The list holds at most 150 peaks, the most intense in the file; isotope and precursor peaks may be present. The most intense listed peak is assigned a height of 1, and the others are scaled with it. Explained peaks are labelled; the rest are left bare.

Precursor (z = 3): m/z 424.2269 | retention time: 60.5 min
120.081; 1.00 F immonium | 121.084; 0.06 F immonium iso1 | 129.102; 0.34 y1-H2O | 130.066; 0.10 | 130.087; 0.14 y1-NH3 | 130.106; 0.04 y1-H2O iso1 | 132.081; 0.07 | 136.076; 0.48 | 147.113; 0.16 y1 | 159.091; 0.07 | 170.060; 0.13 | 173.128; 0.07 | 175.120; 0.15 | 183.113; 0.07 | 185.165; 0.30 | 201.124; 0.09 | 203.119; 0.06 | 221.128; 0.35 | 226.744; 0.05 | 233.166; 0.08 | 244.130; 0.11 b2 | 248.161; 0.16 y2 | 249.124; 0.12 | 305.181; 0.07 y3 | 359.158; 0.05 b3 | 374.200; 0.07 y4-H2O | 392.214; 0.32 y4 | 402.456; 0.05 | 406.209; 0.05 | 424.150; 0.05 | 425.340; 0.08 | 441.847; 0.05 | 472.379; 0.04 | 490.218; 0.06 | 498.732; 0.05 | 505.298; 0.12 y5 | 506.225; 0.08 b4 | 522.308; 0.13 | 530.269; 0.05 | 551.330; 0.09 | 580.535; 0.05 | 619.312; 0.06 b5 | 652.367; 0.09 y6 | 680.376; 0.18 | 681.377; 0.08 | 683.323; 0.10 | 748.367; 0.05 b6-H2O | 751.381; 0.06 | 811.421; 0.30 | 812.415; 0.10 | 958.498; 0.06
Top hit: KDDFLFISGTK
Certainty: 0.99
Other possibilities: none close
Chemical formula: C59H91N13O18 | Theoretical neutral mass: 1269.6605 Da | Cleavages seen: 9 of 10 | Stretches of unproven order: K1-D2

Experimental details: The peptides result from digestion with trypsin. Spectra from Q Exactive HF.